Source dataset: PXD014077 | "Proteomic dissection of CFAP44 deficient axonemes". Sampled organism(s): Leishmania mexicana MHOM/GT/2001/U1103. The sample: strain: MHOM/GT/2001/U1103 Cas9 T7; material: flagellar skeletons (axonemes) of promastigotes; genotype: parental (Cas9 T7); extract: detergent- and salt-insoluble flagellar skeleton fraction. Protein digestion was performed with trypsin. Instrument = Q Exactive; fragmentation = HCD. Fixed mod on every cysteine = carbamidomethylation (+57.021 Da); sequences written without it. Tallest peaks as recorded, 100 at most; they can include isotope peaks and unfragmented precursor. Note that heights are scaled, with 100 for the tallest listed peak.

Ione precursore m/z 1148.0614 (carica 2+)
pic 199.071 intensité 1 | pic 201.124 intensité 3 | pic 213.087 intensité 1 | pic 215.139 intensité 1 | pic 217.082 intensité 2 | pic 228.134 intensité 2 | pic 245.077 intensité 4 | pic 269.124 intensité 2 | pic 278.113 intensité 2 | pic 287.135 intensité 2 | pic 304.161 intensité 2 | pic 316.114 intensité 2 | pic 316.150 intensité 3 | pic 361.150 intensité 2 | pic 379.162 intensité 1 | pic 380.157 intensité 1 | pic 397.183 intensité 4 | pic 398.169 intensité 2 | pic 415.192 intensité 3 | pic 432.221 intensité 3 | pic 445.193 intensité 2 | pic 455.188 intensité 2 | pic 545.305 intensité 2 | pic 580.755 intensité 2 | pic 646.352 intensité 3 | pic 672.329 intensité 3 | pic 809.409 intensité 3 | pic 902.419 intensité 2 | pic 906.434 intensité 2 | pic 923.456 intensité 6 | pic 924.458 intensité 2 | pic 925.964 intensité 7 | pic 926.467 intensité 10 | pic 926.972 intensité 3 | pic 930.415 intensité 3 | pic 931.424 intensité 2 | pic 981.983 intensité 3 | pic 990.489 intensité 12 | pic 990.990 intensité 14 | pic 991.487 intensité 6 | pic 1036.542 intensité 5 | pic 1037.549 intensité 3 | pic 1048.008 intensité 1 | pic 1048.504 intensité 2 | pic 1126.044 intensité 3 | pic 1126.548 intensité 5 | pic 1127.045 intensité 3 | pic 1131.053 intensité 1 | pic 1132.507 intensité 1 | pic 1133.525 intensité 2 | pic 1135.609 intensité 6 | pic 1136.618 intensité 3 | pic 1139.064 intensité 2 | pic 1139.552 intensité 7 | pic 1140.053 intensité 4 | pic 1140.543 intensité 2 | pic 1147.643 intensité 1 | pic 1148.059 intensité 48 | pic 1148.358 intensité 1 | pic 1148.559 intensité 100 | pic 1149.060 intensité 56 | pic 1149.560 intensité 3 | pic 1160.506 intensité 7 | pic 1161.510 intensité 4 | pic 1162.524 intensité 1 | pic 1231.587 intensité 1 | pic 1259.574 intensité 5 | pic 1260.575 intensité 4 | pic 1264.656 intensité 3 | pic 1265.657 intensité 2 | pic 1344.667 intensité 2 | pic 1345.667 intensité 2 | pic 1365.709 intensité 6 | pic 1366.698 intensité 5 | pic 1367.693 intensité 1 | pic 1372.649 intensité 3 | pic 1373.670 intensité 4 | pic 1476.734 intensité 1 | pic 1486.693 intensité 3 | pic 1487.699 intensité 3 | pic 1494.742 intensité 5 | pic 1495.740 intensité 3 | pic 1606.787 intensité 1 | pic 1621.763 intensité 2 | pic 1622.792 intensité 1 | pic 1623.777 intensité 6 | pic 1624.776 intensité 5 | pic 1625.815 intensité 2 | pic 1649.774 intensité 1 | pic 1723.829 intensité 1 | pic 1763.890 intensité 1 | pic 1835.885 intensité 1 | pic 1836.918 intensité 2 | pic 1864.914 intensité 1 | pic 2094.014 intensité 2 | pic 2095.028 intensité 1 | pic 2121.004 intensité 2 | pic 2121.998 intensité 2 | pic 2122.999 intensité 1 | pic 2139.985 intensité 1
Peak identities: b2 at 201.124, int(TI) at 215.139, int(DE-CO) at 217.082, int(IN) at 228.134, int(DE) at 245.077, int(NY) at 278.113, y2-NH3 at 287.135, y2 at 304.161, int(DEA) at 316.114, b3 at 316.150, int(NYT-H2O) at 361.150, int(NYT) at 379.162, y3-NH3 at 415.192, y3 at 432.221, b4 at 445.193, y4 at 545.305, b10++ at 580.755, y5 at 646.352, b6 at 672.329, y6 at 809.409, a8 at 902.419, y7-NH3 at 906.434, y7 at 923.456, y7 iso1 at 924.458, y15++ at 925.964, y15++ iso1 at 926.467, y15++ iso2 at 926.972, b8 at 930.415, b8 iso1 at 931.424, y16-NH3++ at 981.983, y16++ at 990.489, y16++ iso1 at 990.990, y16++ iso2 at 991.487, y8 at 1036.542, y8 iso1 at 1037.549, y17++ at 1048.008, y17++ iso1 at 1048.504, a10 at 1132.507, y9 at 1135.609, y9 iso1 at 1136.618, parent-H2O++ at 1139.064, parent-NH3++ at 1139.552, parent-NH3++ iso1 at 1140.053, parent++ at 1148.059, parent++ iso1 at 1148.559, parent++ iso2 at 1149.060, parent++ iso3 at 1149.560, b10 at 1160.506, b10 iso1 at 1161.510, a11 at 1231.587, b11 at 1259.574, b11 iso1 at 1260.575, y10 at 1264.656, y10 iso1 at 1265.657, a12 at 1344.667, a12 iso1 at 1345.667, y11 at 1365.709, b12 at 1372.649, y12-H2O at 1476.734, b13 at 1486.693, b13 iso1 at 1487.699, y12 at 1494.742, y12 iso1 at 1495.740, a14 at 1621.763, y13 at 1623.777, y13 iso1 at 1624.776, b14 at 1649.774, b18 at 2121.004, b18 iso1 at 2121.998, b18 iso2 at 2122.999
Call: SLDEAREETEVINYTIQER (99%)
Formula: C96H155N27O38; Mass error: +2.4 ppm; Protein: Coiled-coil domain-containing protein 39 (LMXM_30_0230, E9B1H3); Residues: 266-284; Neutral mass: 2294.108 Da